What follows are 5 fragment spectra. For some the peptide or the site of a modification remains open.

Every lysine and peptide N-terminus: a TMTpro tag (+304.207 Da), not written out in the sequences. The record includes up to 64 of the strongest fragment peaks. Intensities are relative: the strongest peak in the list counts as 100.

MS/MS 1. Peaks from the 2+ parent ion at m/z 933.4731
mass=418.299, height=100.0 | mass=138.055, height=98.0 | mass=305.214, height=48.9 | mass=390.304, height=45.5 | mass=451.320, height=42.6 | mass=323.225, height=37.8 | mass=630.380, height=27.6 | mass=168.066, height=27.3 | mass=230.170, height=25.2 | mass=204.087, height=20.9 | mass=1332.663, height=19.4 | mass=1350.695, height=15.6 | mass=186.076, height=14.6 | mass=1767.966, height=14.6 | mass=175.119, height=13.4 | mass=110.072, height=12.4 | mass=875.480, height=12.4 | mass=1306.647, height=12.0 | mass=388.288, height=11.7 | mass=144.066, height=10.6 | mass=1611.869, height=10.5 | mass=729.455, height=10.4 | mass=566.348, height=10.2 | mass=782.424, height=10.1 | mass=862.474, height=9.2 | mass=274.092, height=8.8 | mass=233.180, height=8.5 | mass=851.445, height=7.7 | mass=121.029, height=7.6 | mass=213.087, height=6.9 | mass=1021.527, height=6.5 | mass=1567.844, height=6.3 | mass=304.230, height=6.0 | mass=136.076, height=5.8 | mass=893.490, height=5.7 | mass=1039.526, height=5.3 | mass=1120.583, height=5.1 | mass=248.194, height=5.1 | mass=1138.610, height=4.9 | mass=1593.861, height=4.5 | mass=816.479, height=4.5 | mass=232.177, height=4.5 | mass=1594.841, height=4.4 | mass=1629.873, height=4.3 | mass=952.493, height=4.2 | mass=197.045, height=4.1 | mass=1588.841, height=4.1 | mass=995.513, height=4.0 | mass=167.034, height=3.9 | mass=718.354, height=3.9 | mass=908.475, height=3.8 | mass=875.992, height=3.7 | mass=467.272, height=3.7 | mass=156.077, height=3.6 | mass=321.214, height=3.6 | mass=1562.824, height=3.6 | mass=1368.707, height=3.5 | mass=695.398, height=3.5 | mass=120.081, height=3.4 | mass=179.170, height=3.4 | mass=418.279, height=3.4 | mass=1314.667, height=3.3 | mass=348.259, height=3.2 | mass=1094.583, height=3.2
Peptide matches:
1. LPDVSTS[Phospho]SEDK, probability 80%
2. LPDVST[Phospho]SSEDK, probability 15%
Matched peaks under the best match:
mass=418.299, height=100.0 b1 | mass=138.055, height=98.0 n/a | mass=305.214, height=48.9 cleaved tag | mass=390.304, height=45.5 a1 | mass=451.320, height=42.6 y1 | mass=323.225, height=37.8 n/a | mass=630.380, height=27.6 b3 | mass=168.066, height=27.3 n/a | mass=230.170, height=25.2 n/a | mass=204.087, height=20.9 n/a | mass=1332.663, height=19.4 n/a | mass=1350.695, height=15.6 n/a | mass=186.076, height=14.6 n/a | mass=1767.966, height=14.6 n/a | mass=175.119, height=13.4 n/a | mass=110.072, height=12.4 n/a | mass=875.480, height=12.4 n/a | mass=1306.647, height=12.0 n/a | mass=388.288, height=11.7 n/a | mass=144.066, height=10.6 n/a | mass=1611.869, height=10.5 n/a | mass=729.455, height=10.4 b4 | mass=566.348, height=10.2 y2 | mass=782.424, height=10.1 y4 | mass=862.474, height=9.2 n/a | mass=274.092, height=8.8 n/a | mass=233.180, height=8.5 n/a | mass=851.445, height=7.7 y5-H3PO4 | mass=121.029, height=7.6 n/a | mass=213.087, height=6.9 n/a | mass=1021.527, height=6.5 n/a | mass=1567.844, height=6.3 n/a | mass=304.230, height=6.0 n/a | mass=136.076, height=5.8 n/a | mass=893.490, height=5.7 n/a | mass=1039.526, height=5.3 y7-H3PO4 | mass=1120.583, height=5.1 n/a | mass=248.194, height=5.1 n/a | mass=1138.610, height=4.9 n/a | mass=1593.861, height=4.5 n/a | mass=816.479, height=4.5 b5 | mass=232.177, height=4.5 n/a | mass=1594.841, height=4.4 n/a | mass=1629.873, height=4.3 n/a | mass=952.493, height=4.2 y6-H3PO4 | mass=197.045, height=4.1 n/a | mass=1588.841, height=4.1 n/a | mass=995.513, height=4.0 n/a | mass=167.034, height=3.9 n/a | mass=718.354, height=3.9 n/a | mass=908.475, height=3.8 n/a | mass=875.992, height=3.7 n/a | mass=467.272, height=3.7 n/a | mass=156.077, height=3.6 n/a | mass=321.214, height=3.6 n/a | mass=1562.824, height=3.6 n/a | mass=1368.707, height=3.5 n/a | mass=695.398, height=3.5 y3 | mass=120.081, height=3.4 n/a | mass=179.170, height=3.4 n/a | mass=418.279, height=3.4 n/a | mass=1314.667, height=3.3 n/a | mass=348.259, height=3.2 n/a | mass=1094.583, height=3.2 n/a

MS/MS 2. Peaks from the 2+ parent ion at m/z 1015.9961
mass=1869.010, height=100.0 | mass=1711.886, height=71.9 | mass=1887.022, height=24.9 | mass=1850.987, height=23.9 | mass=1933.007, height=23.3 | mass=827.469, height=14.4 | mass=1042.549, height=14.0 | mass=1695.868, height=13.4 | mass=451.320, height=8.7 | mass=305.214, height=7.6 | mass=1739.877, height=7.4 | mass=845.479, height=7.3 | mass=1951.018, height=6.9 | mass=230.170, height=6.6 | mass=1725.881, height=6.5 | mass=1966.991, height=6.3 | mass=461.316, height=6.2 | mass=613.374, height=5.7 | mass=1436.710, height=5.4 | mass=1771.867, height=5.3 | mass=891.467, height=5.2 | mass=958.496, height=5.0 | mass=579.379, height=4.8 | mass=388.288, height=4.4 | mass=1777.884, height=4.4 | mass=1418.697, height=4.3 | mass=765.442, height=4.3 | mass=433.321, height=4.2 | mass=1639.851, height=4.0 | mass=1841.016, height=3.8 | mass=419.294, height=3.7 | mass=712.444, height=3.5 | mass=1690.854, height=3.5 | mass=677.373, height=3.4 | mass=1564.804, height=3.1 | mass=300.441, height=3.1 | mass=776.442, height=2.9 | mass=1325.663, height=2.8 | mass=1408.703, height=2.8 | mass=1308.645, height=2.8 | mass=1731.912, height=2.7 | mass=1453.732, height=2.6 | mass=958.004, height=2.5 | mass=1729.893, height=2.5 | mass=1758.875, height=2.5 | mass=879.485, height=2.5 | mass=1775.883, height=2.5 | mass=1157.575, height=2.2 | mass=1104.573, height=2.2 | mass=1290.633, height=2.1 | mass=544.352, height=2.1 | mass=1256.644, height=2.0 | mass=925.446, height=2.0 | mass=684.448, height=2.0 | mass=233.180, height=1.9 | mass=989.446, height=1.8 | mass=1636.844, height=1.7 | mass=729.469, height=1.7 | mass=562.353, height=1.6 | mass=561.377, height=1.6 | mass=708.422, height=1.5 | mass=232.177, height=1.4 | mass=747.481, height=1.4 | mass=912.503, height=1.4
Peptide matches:
1. RM[Oxidation]S[Phospho]VDYNGEQK, probability 90%
Mass error: -0.6 ppm; Bonds covered: 9 of 10
Matched peaks:
mass=1869.010, height=100.0 n/a | mass=1711.886, height=71.9 n/a | mass=1887.022, height=24.9 n/a | mass=1850.987, height=23.9 n/a | mass=1933.007, height=23.3 n/a | mass=827.469, height=14.4 n/a | mass=1042.549, height=14.0 y6 | mass=1695.868, height=13.4 n/a | mass=451.320, height=8.7 y1 | mass=305.214, height=7.6 cleaved tag | mass=1739.877, height=7.4 n/a | mass=845.479, height=7.3 n/a | mass=1951.018, height=6.9 n/a | mass=230.170, height=6.6 n/a | mass=1725.881, height=6.5 n/a | mass=1966.991, height=6.3 n/a | mass=461.316, height=6.2 b1 | mass=613.374, height=5.7 n/a | mass=1436.710, height=5.4 n/a | mass=1771.867, height=5.3 n/a | mass=891.467, height=5.2 b5-H3PO4 | mass=958.496, height=5.0 n/a | mass=579.379, height=4.8 y2 | mass=388.288, height=4.4 n/a | mass=1777.884, height=4.4 n/a | mass=1418.697, height=4.3 n/a | mass=765.442, height=4.3 y4 | mass=433.321, height=4.2 a1 | mass=1639.851, height=4.0 n/a | mass=1841.016, height=3.8 n/a | mass=419.294, height=3.7 n/a | mass=712.444, height=3.5 n/a | mass=1690.854, height=3.5 n/a | mass=677.373, height=3.4 b3-H3PO4 | mass=1564.804, height=3.1 n/a | mass=300.441, height=3.1 n/a | mass=776.442, height=2.9 b4-H3PO4 | mass=1325.663, height=2.8 y9-H3PO4 | mass=1408.703, height=2.8 n/a | mass=1308.645, height=2.8 n/a | mass=1731.912, height=2.7 n/a | mass=1453.732, height=2.6 n/a | mass=958.004, height=2.5 n/a | mass=1729.893, height=2.5 n/a | mass=1758.875, height=2.5 n/a | mass=879.485, height=2.5 y5 | mass=1775.883, height=2.5 n/a | mass=1157.575, height=2.2 y7 | mass=1104.573, height=2.2 n/a | mass=1290.633, height=2.1 n/a | mass=544.352, height=2.1 b2-CH4SO | mass=1256.644, height=2.0 y8 | mass=925.446, height=2.0 b5-CH4SO | mass=684.448, height=2.0 n/a | mass=233.180, height=1.9 n/a | mass=989.446, height=1.8 b5 | mass=1636.844, height=1.7 n/a | mass=729.469, height=1.7 n/a | mass=562.353, height=1.6 y2-NH3 | mass=561.377, height=1.6 n/a | mass=708.422, height=1.5 y3 | mass=232.177, height=1.4 n/a | mass=747.481, height=1.4 n/a | mass=912.503, height=1.4 n/a

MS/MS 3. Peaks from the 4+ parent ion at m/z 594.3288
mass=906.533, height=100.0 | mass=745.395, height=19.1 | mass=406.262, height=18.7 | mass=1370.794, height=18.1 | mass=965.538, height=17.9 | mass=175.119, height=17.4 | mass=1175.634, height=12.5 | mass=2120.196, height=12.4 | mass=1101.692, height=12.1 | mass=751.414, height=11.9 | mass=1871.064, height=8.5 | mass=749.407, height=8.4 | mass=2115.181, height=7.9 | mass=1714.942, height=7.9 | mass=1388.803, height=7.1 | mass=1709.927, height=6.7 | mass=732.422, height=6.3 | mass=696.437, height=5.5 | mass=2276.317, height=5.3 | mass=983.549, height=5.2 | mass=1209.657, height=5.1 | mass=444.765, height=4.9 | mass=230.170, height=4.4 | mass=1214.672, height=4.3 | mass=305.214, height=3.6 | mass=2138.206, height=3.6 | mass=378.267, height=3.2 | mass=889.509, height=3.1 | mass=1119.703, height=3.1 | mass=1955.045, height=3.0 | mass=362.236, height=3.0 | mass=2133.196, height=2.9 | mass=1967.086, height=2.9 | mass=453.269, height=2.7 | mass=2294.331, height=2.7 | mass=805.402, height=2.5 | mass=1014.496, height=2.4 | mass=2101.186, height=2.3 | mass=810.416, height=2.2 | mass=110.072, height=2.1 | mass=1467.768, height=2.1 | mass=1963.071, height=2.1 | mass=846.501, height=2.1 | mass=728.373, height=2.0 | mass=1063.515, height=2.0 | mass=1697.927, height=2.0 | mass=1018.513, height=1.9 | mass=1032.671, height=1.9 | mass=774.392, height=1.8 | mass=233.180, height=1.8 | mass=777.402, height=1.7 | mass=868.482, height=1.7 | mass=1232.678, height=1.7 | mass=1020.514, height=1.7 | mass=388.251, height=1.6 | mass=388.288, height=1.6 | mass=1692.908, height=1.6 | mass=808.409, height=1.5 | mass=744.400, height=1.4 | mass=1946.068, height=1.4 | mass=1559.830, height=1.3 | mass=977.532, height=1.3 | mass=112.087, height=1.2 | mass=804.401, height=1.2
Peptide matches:
1. TPPKS[Phospho]PGDPSKDR, probability 90%
Mass error: -0.6 ppm; Bonds covered: 5 of 12
Matched peaks:
mass=906.533, height=100.0 y5 | mass=745.395, height=19.1 n/a | mass=406.262, height=18.7 b1 | mass=1370.794, height=18.1 b8-H3PO4 | mass=965.538, height=17.9 n/a | mass=175.119, height=17.4 y1 | mass=1175.634, height=12.5 y8 | mass=2120.196, height=12.4 n/a | mass=1101.692, height=12.1 b5-H3PO4 | mass=751.414, height=11.9 n/a | mass=1871.064, height=8.5 y12-H3PO4 | mass=749.407, height=8.4 n/a | mass=2115.181, height=7.9 n/a | mass=1714.942, height=7.9 n/a | mass=1388.803, height=7.1 n/a | mass=1709.927, height=6.7 n/a | mass=732.422, height=6.3 DPSK internal | mass=696.437, height=5.5 n/a | mass=2276.317, height=5.3 n/a | mass=983.549, height=5.2 n/a | mass=1209.657, height=5.1 n/a | mass=444.765, height=4.9 y5-H2O²⁺ | mass=230.170, height=4.4 n/a | mass=1214.672, height=4.3 n/a | mass=305.214, height=3.6 cleaved tag | mass=2138.206, height=3.6 n/a | mass=378.267, height=3.2 a1 | mass=889.509, height=3.1 y5-NH3 | mass=1119.703, height=3.1 n/a | mass=1955.045, height=3.0 n/a | mass=362.236, height=3.0 n/a | mass=2133.196, height=2.9 n/a | mass=1967.086, height=2.9 n/a | mass=453.269, height=2.7 n/a | mass=2294.331, height=2.7 n/a | mass=805.402, height=2.5 n/a | mass=1014.496, height=2.4 n/a | mass=2101.186, height=2.3 n/a | mass=810.416, height=2.2 n/a | mass=110.072, height=2.1 n/a | mass=1467.768, height=2.1 n/a | mass=1963.071, height=2.1 n/a | mass=846.501, height=2.1 n/a | mass=728.373, height=2.0 n/a | mass=1063.515, height=2.0 n/a | mass=1697.927, height=2.0 n/a | mass=1018.513, height=1.9 n/a | mass=1032.671, height=1.9 b4 | mass=774.392, height=1.8 n/a | mass=233.180, height=1.8 n/a | mass=777.402, height=1.7 n/a | mass=868.482, height=1.7 n/a | mass=1232.678, height=1.7 n/a | mass=1020.514, height=1.7 n/a | mass=388.251, height=1.6 n/a | mass=388.288, height=1.6 n/a | mass=1692.908, height=1.6 n/a | mass=808.409, height=1.5 n/a | mass=744.400, height=1.4 n/a | mass=1946.068, height=1.4 n/a | mass=1559.830, height=1.3 n/a | mass=977.532, height=1.3 n/a | mass=112.087, height=1.2 imm(R-NH3) | mass=804.401, height=1.2 n/a

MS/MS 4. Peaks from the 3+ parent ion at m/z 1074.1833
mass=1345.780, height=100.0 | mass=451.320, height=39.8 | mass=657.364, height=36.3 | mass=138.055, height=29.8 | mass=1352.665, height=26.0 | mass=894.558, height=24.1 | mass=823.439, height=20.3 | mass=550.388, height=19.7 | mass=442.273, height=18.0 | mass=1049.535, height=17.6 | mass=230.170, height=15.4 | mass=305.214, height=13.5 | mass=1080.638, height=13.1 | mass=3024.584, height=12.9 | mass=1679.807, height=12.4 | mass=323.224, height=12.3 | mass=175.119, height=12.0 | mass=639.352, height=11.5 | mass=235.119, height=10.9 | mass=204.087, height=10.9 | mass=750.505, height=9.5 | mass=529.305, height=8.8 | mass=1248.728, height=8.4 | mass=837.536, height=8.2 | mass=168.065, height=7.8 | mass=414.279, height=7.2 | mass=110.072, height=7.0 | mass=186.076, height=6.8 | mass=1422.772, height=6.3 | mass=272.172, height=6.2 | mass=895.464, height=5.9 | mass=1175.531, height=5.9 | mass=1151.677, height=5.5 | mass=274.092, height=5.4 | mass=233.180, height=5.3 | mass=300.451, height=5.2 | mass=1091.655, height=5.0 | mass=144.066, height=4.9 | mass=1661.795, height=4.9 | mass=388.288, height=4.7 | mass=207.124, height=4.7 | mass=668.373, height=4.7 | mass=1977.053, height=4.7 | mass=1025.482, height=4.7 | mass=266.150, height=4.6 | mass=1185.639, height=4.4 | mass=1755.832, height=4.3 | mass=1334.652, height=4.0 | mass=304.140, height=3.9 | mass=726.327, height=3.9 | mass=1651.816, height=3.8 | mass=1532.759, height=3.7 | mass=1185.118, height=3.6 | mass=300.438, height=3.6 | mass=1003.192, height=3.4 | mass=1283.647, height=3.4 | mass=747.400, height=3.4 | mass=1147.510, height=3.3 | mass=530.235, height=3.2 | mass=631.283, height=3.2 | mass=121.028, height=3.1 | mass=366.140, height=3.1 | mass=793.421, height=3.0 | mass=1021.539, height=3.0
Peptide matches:
1. HSQPS[Phospho]PEPHS[Phospho]PTEPPAWGSSIVK, probability 95%
Mass error: -0.2 ppm; Bonds covered: 13 of 22
Matched peaks:
mass=1345.780, height=100.0 y10 | mass=451.320, height=39.8 y1 | mass=657.364, height=36.3 b3 | mass=138.055, height=29.8 n/a | mass=1352.665, height=26.0 n/a | mass=894.558, height=24.1 y6 | mass=823.439, height=20.3 b5-H3PO4 | mass=550.388, height=19.7 y2 | mass=442.273, height=18.0 b1 | mass=1049.535, height=17.6 b7-H3PO4 | mass=230.170, height=15.4 n/a | mass=305.214, height=13.5 cleaved tag | mass=1080.638, height=13.1 y7 | mass=3024.584, height=12.9 n/a | mass=1679.807, height=12.4 n/a | mass=323.224, height=12.3 n/a | mass=175.119, height=12.0 n/a | mass=639.352, height=11.5 b3-H2O | mass=235.119, height=10.9 PH internal | mass=204.087, height=10.9 n/a | mass=750.505, height=9.5 y4 | mass=529.305, height=8.8 b2 | mass=1248.728, height=8.4 y9 | mass=837.536, height=8.2 y5 | mass=168.065, height=7.8 n/a | mass=414.279, height=7.2 a1 | mass=110.072, height=7.0 imm(H) | mass=186.076, height=6.8 n/a | mass=1422.772, height=6.3 n/a | mass=272.172, height=6.2 n/a | mass=895.464, height=5.9 n/a | mass=1175.531, height=5.9 n/a | mass=1151.677, height=5.5 y8 | mass=274.092, height=5.4 n/a | mass=233.180, height=5.3 n/a | mass=300.451, height=5.2 n/a | mass=1091.655, height=5.0 n/a | mass=144.066, height=4.9 n/a | mass=1661.795, height=4.9 n/a | mass=388.288, height=4.7 n/a | mass=207.124, height=4.7 PH-CO internal | mass=668.373, height=4.7 n/a | mass=1977.053, height=4.7 n/a | mass=1025.482, height=4.7 n/a | mass=266.150, height=4.6 PPA internal | mass=1185.639, height=4.4 n/a | mass=1755.832, height=4.3 n/a | mass=1334.652, height=4.0 n/a | mass=304.140, height=3.9 n/a | mass=726.327, height=3.9 n/a | mass=1651.816, height=3.8 n/a | mass=1532.759, height=3.7 n/a | mass=1185.118, height=3.6 n/a | mass=300.438, height=3.6 n/a | mass=1003.192, height=3.4 n/a | mass=1283.647, height=3.4 b9-H3PO4 | mass=747.400, height=3.4 n/a | mass=1147.510, height=3.3 b7 | mass=530.235, height=3.2 n/a | mass=631.283, height=3.2 n/a | mass=121.028, height=3.1 n/a | mass=366.140, height=3.1 n/a | mass=793.421, height=3.0 n/a | mass=1021.539, height=3.0 n/a

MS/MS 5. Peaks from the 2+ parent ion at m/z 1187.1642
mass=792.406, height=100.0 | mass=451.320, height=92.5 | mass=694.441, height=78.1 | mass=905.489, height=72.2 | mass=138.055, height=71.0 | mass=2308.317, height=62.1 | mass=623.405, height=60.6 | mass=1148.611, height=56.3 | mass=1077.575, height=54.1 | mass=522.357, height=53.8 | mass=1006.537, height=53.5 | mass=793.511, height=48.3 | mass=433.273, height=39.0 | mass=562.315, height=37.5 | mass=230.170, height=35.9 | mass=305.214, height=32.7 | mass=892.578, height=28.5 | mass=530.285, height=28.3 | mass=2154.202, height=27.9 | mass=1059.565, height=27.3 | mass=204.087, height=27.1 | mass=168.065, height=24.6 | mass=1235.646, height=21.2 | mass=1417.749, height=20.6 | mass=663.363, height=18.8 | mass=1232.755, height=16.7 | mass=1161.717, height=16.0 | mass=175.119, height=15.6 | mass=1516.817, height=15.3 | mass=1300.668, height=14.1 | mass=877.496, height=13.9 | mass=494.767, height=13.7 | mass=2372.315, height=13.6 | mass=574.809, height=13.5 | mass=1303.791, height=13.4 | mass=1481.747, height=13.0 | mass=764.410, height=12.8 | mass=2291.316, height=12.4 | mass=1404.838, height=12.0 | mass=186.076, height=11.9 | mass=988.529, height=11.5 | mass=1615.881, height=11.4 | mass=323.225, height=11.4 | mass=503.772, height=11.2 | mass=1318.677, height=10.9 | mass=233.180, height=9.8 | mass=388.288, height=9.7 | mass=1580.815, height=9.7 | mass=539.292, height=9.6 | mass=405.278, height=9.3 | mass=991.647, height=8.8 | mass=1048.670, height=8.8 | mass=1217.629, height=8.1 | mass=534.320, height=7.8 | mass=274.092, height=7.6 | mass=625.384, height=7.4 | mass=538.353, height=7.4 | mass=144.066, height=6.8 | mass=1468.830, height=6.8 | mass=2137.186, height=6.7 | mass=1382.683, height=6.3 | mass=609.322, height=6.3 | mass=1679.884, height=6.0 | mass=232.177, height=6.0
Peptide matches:
1. QETEITAASM[Oxidation]VVVATAK, probability 99%
Mass error: +0.9 ppm; Bonds covered: 16 of 16
Matched peaks:
mass=792.406, height=100.0 b4 | mass=451.320, height=92.5 y1 | mass=694.441, height=78.1 y4 | mass=905.489, height=72.2 b5 | mass=138.055, height=71.0 n/a | mass=2308.317, height=62.1 n/a | mass=623.405, height=60.6 y3 | mass=1148.611, height=56.3 b8 | mass=1077.575, height=54.1 b7 | mass=522.357, height=53.8 y2 | mass=1006.537, height=53.5 b6 | mass=793.511, height=48.3 y5 | mass=433.273, height=39.0 b1 | mass=562.315, height=37.5 b2 | mass=230.170, height=35.9 n/a | mass=305.214, height=32.7 cleaved tag | mass=892.578, height=28.5 y6 | mass=530.285, height=28.3 n/a | mass=2154.202, height=27.9 n/a | mass=1059.565, height=27.3 b7-H2O | mass=204.087, height=27.1 n/a | mass=168.065, height=24.6 n/a | mass=1235.646, height=21.2 b9 | mass=1417.749, height=20.6 b11-CH4SO | mass=663.363, height=18.8 b3 | mass=1232.755, height=16.7 y10-CH4SO | mass=1161.717, height=16.0 y9-CH4SO | mass=175.119, height=15.6 n/a | mass=1516.817, height=15.3 b12-CH4SO | mass=1300.668, height=14.1 n/a | mass=877.496, height=13.9 a5 | mass=494.767, height=13.7 n/a | mass=2372.315, height=13.6 n/a | mass=574.809, height=13.5 n/a | mass=1303.791, height=13.4 y11-CH4SO | mass=1481.747, height=13.0 b11 | mass=764.410, height=12.8 a4 | mass=2291.316, height=12.4 n/a | mass=1404.838, height=12.0 y12-CH4SO | mass=186.076, height=11.9 n/a | mass=988.529, height=11.5 b6-H2O | mass=1615.881, height=11.4 b13-CH4SO | mass=323.225, height=11.4 n/a | mass=503.772, height=11.2 n/a | mass=1318.677, height=10.9 b10-CH4SO | mass=233.180, height=9.8 n/a | mass=388.288, height=9.7 n/a | mass=1580.815, height=9.7 b12 | mass=539.292, height=9.6 n/a | mass=405.278, height=9.3 a1 | mass=991.647, height=8.8 y7 | mass=1048.670, height=8.8 n/a | mass=1217.629, height=8.1 b9-H2O | mass=534.320, height=7.8 a2 | mass=274.092, height=7.6 n/a | mass=625.384, height=7.4 n/a | mass=538.353, height=7.4 n/a | mass=144.066, height=6.8 n/a | mass=1468.830, height=6.8 y12 | mass=2137.186, height=6.7 n/a | mass=1382.683, height=6.3 b10 | mass=609.322, height=6.3 n/a | mass=1679.884, height=6.0 b13 | mass=232.177, height=6.0 n/a

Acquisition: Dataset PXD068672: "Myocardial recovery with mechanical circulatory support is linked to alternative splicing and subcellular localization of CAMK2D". Sample source (organism): Homo sapiens. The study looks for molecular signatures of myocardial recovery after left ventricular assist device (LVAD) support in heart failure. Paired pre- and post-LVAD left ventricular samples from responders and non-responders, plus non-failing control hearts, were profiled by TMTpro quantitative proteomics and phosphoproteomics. SP3 digestion with Lys-C/trypsin, serial TiO2 then Fe-NTA phosphopeptide enrichment, TMTpro labelling, high-pH reversed-phase fractionation into 12 fractions, nanoLC C18 on Q Exactive HF-X, MS2 by HCD. Peptides were produced with trypsin as the protease. For these measurements the instrument was Q Exactive HF-X. Peaks come from MaxQuant's processed lists, in which most multiply charged fragments are given as 1+.